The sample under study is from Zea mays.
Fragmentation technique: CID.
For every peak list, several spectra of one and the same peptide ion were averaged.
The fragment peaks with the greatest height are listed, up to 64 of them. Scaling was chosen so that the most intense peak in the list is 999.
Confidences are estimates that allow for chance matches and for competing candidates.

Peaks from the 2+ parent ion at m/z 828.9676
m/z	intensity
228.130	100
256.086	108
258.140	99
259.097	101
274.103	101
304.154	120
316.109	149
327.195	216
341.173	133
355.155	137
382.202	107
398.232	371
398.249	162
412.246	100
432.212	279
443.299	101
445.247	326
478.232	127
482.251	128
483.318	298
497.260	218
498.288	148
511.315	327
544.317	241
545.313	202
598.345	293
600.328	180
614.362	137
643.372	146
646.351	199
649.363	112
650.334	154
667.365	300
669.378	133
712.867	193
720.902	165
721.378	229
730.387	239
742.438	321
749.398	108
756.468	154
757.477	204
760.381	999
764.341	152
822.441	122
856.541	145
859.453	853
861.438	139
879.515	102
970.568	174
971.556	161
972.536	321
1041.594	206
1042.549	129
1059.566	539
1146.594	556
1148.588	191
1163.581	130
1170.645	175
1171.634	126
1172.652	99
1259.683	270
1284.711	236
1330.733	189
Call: VVQALSSLVNTLQER
How sure: confident
Formula: C71H125N21O24
Monoisotopic mass: 1655.9206 Da
Matched intensity: 50%
Order taken from the database: V1-Q3, T11-L12, E14-R15
Fragment annotation: 228.130 VQ internal; 304.154 y2; 327.195 b3; 398.232 b4; 412.246 VQAL internal; 432.212 y3; 483.318 a5; 511.315 b5; 598.345 b6; 646.351 y5; 667.365 b7-H2O; 721.378 y13-NH3++; 760.381 y6; 859.453 y7; 879.515 b9-H2O; 972.536 y8; 1042.549 y9-NH3; 1059.566 y9; 1146.594 y10; 1259.683 y11; 1330.733 y12